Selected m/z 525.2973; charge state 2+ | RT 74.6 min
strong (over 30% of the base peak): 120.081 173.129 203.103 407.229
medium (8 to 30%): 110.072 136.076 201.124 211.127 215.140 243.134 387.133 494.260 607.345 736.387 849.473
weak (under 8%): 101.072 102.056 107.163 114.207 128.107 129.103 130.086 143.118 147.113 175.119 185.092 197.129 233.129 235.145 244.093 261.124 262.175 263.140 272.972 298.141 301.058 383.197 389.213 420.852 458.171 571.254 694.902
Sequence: SLIEISPYK
Match probability: 99%
Alternative assignments: none
Explained intensity: 65%
Bond coverage: 6 of 8
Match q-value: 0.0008
Measured neutral mass: 1048.580 Da
Termini: one end was not made by the enzyme
Residues the ladder does not order: S1-L2, P7-Y8
Explained peaks:
ion	m/z
Imm-E	102.06
y1-H2O	129.10
y1-NH3	130.09
Imm-Y	136.08
y1	147.11
a2	173.13
int SP	185.09
b2	201.12
int IE-CO	215.14
int PY-CO	233.13
int IE	243.13
int PY	261.12
y3	407.23
y4	494.26
y5	607.35
y6	736.39
y7	849.47

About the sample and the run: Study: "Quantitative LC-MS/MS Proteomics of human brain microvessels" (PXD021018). The origin of the sample is Homo sapiens. Sample details: material: brain microvessels; extract: tryptic peptides (FASP). enzyme=trypsin. Spectra were recorded on Q Exactive HF using HCD fragmentation.